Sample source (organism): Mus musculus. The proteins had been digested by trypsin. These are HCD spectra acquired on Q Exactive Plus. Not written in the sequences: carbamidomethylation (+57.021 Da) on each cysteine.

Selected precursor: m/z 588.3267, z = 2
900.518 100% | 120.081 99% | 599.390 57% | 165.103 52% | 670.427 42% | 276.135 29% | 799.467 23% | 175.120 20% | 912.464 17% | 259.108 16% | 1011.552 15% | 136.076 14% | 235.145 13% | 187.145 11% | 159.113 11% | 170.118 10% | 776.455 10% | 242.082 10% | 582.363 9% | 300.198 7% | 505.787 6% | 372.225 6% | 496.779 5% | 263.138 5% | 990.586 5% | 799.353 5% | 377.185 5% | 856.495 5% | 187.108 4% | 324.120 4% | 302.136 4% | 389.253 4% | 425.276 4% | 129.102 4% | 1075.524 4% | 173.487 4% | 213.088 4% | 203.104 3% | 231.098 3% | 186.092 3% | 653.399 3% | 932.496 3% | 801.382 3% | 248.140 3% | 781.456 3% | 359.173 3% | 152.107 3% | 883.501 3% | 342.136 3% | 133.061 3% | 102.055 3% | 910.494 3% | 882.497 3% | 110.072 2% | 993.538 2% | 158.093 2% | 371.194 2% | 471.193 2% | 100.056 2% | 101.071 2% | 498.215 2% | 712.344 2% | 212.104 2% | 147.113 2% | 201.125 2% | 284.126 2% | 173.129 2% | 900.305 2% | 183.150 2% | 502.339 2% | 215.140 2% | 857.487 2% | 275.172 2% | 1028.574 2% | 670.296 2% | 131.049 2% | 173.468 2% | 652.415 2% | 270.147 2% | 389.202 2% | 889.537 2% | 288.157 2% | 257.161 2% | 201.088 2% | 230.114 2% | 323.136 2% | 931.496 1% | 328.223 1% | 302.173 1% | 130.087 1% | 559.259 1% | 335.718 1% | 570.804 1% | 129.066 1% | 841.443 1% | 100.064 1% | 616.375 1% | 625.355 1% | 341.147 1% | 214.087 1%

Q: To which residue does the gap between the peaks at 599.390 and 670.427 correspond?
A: Observed 71.037, residue mass 71.037, matched to alanine (A).

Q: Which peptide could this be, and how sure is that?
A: FQTEAPLK(+86.04)R
Certainty: 90%

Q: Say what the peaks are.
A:
ion	m/z
y1	175.120
y2	389.253
y3	502.339
y4	599.390
y4^2	300.198
y5	670.427
y5^2	335.718
y6	799.467
y7	900.518
y8	1028.574
b2	276.135
b3	377.185
y1-17	158.093
y2-17	372.225
y4-17	582.363
y5-17	653.399
y6-18	781.456
y7-18	882.497
y7-17	883.501
y8-17	1011.552
y8-18^2	505.787
b2-17	259.108
b3-18	359.173
b5-18	559.259
a2	248.140
int EA	201.088
int TE-28	203.104
int QT-18	212.104
int TE-18	213.088
int QT	230.114
int TE	231.098
int TEA-18	284.126
int TEA	302.136
int LK(+86.04)	328.223
int PLK(+86.04)	425.276
imm(Q)	101.071
imm(E)	102.055
imm(F)	120.081

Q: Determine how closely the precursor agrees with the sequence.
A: The deviation from the calculated m/z of 588.3246 is +3.6 ppm.

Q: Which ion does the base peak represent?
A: The signal at m/z 900.518 corresponds to y7, namely the last 7 residues (TEAPLKR), charge 1+.

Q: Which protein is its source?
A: Calcium-transporting ATPase (Atp2b4, E9Q828), residues 1111 to 1119.

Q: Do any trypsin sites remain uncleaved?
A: No missed cleavages.